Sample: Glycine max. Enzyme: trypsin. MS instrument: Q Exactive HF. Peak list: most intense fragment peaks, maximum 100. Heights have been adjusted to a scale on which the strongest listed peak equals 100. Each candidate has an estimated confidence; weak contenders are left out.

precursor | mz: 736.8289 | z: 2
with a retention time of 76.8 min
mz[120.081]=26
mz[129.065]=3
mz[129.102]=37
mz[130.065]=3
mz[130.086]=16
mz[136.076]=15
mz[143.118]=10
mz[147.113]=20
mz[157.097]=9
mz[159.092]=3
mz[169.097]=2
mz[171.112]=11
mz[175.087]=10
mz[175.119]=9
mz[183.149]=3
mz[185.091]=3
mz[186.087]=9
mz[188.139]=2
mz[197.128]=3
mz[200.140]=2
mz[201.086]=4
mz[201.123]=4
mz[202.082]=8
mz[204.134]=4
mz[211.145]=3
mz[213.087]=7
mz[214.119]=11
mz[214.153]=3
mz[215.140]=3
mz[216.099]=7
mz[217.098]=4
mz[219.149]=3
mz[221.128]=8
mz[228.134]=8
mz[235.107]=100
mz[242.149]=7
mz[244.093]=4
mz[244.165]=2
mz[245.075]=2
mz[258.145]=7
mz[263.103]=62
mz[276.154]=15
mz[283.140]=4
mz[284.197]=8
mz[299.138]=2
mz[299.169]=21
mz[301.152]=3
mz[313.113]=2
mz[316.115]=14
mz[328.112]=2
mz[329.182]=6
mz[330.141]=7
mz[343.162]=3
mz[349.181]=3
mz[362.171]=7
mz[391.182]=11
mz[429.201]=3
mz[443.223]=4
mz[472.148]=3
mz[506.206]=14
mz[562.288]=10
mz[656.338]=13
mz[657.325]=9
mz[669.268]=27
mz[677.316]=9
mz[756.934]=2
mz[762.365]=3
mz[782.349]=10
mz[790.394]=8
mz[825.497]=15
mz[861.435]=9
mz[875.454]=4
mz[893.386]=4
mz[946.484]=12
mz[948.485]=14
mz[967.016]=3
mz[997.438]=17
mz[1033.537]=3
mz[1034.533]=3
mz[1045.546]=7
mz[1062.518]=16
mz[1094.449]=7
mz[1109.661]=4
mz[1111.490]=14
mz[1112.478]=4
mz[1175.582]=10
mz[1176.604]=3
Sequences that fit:
- DFVNSQIYDDEK [very high, 99%]
Molecular formula: C64H93N15O25 | Backbone bonds with an ion: 9 of 11 | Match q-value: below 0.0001 | Precursor neutral mass: 1471.643 Da
Interpreted peaks: 147.11: y1 | 276.15: y2 | 391.18: y3 | 506.21: y4 | 669.27: y5 | 782.35: y6 | 997.44: y8 | 1111.49: y9 | 263.10: b2 | 362.17: b3 | 129.10: y1-H2O | 130.09: y1-NH3 | 258.15: y2-H2O | 893.39: y7-NH3 | 1094.45: y9-NH3 | 235.11: a2 | 202.08: int NS | 214.12: int VN | 214.15: int QI-CO | 216.10: int SQ | 242.15: int QI | 245.08: int DE | 283.14: int VNS-H2O | 301.15: int VNS | 329.18: int SQI | 330.14: int NSQ | 443.22: int NSQI | 120.08: F immonium | 136.08: Y immonium
Likely also present: IGQLNSAIDNVSSR [z=2] - 171.11: b2 | 175.12: y1 | 299.17: b3 | 349.18: y3 | 677.32: y6 | 861.44: y8 | 1062.52: y10